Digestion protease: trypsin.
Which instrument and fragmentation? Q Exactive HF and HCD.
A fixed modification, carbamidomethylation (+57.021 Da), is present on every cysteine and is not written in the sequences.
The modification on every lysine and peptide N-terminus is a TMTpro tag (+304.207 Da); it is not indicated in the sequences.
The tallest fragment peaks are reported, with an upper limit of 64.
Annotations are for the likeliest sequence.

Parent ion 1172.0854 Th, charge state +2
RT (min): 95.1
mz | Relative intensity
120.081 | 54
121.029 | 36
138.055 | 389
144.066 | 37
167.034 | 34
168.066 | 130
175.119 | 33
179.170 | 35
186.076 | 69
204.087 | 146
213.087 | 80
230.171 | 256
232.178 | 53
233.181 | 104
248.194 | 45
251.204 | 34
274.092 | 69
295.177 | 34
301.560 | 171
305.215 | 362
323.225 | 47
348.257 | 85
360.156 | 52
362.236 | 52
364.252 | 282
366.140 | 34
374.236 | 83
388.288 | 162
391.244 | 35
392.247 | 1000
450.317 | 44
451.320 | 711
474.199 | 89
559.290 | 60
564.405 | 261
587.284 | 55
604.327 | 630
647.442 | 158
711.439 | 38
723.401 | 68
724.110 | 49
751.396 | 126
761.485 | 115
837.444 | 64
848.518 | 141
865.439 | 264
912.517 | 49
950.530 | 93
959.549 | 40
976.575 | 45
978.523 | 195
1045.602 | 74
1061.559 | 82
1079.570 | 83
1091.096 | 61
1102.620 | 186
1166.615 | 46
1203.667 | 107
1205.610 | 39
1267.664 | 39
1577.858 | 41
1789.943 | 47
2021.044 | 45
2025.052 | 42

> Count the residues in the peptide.
Its length is 15 residues.

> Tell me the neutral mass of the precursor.
Subtract 1.00728 from the m/z and multiply the result by 2: 2342.156 Da.

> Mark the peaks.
{"y1": 451.320, "y2": 564.405, "y3": 711.439, "y5": 912.517, "b1": 392.247, "b3": 604.327, "b4": 751.396, "b5": 865.439, "b6": 978.523, "b7": 1079.570, "y3-CH4SO": 647.442, "y4-CH4SO": 761.485, "y5-CH4SO": 848.518, "y6-CH4SO": 976.575, "y8-H3PO4": 1166.615, "y9-H3PO4": 1267.664, "b7-H2O": 1061.559, "b9-H3PO4": 1205.610, "a1": 364.252, "a4": 723.401, "a5": 837.444, "a6": 950.530, "internal PD": 213.087, "internal PDF": 360.156, "internal PDFN": 474.199, "internal PDFNL": 587.284, "imm F": 120.081, "cleaved tag": 305.215}

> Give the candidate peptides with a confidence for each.
* SPDFNLTGS[Phospho]QSNM[Oxidation]LK: 0.98